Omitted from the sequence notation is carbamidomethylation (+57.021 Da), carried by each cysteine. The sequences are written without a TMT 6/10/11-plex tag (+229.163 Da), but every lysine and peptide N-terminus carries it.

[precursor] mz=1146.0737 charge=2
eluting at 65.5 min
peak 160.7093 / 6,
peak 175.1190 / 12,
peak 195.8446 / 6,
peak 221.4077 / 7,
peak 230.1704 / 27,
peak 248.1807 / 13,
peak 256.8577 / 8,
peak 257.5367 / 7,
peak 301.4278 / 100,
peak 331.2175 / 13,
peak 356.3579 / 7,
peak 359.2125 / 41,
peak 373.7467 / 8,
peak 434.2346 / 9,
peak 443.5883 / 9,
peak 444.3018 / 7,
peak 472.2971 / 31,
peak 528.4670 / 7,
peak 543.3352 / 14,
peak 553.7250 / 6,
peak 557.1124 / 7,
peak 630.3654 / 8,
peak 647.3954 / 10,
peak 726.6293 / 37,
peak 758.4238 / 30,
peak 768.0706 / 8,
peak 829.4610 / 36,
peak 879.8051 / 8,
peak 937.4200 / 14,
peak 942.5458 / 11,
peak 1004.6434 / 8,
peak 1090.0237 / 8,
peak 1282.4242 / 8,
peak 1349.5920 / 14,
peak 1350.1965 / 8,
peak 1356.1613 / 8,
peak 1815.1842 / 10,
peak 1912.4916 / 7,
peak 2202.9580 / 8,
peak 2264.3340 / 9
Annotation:
359.2125: b1
829.4610: b6
472.2971: b2
758.4238: b5
230.1704: tag ion
543.3352: b3
1349.5920: y12
937.4200: y9
331.2175: a1
175.1190: y1
942.5458: b7
434.2346: y4
630.3654: b4
444.3018: a2
ID: ELASQALPWESESAETTGR - confident
Elemental formula: C95[13C]4H156N25[15N]O36
Monoisotopic mass: 2290.1280 Da
Explained intensity: 45%
Protein: Protein scribble homolog (Scrib, Q80U72)
Residues: 1227-1245
Precursor neutral mass: 2290.133 Da
Stretches of unproven order: P8-E10, S11-E15, T16-G18

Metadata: Sample source (organism): Mus musculus. The sample: run type: fraction series; material: hippocampus; time: 12 months of age; extract: RIPA-insoluble fraction (8 M urea, 2% SDS); tmt mix: wild type and N40K transgenic; fraction: 35. Proteolysis was carried out with trypsin. Fragmentation: HCD; instrument: Q Exactive HF.